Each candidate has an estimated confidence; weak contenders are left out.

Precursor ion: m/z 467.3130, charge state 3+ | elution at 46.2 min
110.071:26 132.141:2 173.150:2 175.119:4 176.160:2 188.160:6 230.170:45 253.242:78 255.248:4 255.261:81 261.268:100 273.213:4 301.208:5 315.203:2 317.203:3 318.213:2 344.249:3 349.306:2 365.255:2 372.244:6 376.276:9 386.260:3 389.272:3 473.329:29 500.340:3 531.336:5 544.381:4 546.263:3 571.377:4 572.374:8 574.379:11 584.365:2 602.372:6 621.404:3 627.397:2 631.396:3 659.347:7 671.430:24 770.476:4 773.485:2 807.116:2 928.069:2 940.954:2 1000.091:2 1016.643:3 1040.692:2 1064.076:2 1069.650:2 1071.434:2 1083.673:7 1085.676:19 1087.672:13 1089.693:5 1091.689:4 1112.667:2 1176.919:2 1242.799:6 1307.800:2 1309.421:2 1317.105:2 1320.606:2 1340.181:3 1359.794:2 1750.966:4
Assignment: (tmt)-AAK(tmt)PTPK(tmt) [99%]
Molecular formula: C56[13C]12H117N12[15N]3O15
Calculated mass: 1398.9167 Da
Matched intensity: 23%
Bond coverage: 6 of 6
Observed mass: 1398.917 Da
Matched peaks:
m/z 230.170: whole tag
m/z 473.329: y2
m/z 671.430: y4
m/z 574.379: y3
m/z 376.276: y1
m/z 372.244: b2
m/z 301.208: b1
m/z 273.213: a1
m/z 344.249: a2
m/z 365.255: b3(2+)

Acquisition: Sample: Mytilus galloprovincialis. Conditions of this sample: run type: fraction series; material: gills; mixed conditions: control, solvent control (acetone) and TDCPP 10 µg/L at 7 and 28 days; extract: high pH reversed-phase peptide fraction; fraction: fraction 7. Protease used: trypsin. Data acquired on LTQ Orbitrap Elite.